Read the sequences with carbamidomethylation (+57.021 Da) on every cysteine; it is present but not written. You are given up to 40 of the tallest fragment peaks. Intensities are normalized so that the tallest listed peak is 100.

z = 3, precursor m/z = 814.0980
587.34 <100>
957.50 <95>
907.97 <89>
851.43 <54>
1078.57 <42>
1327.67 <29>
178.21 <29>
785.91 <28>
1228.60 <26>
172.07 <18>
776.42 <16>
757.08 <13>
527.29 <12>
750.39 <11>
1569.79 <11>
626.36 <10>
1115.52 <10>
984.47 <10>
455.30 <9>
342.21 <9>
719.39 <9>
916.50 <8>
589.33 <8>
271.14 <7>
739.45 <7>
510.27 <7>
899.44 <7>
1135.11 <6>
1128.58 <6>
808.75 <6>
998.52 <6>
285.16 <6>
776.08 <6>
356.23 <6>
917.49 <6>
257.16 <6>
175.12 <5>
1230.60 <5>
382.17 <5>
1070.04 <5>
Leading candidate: GNIK(+114.04)VLMATNRPDTLDPALMR
Confidence: very strong
Elemental formula: C103H178N32O32S2 | Error: -0.2 ppm | Share of listed intensity explained: 73% | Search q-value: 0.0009 | From protein: 26S proteasome regulatory subunit 7 (PSMC2, P35998) | Protein positions: 313-333 | Organism: Homo sapiens | Observed mass: 2439.272 Da | Order not fixed by the main ion series: G1-N2, T9-R11, P12-D13, T14-D16, P17-M20
Labelled peaks: y_1 = 175.12, y_5 = 587.34, y_8 = 916.50, y_10 = 1128.58, y_13^2 = 750.39, y_14^2 = 785.91, y_15^2 = 851.43, y_16^2 = 907.97, y_17^2 = 957.50, y_18^2 = 1078.57, y_19^2 = 1135.11, y_19^3 = 757.08, b_2 = 172.07, b_3 = 285.16, b_4 = 527.29, b_5 = 626.36, b_6 = 739.45, b_4-NH3 = 510.27, a_3 = 257.16, internal-K(+114.04)V = 342.21, internal-IK(+114.04) = 356.23, internal-IK(+114.04)V = 455.30

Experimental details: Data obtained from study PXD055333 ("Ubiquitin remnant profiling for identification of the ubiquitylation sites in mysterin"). The sample was taken from Homo sapiens. The study maps ubiquitylation sites in the ubiquitin ligase mysterin by ubiquitin remnant (K-ε-GG) profiling. HEK293T cells transiently expressed FLAG-tagged wild-type mysterin or its RING finger, RZ finger, ATPase, or combined mutants, or an empty mock control, each in duplicate. Digestion enzyme: trypsin. Run on Orbitrap Fusion Lumos, fragmented with HCD.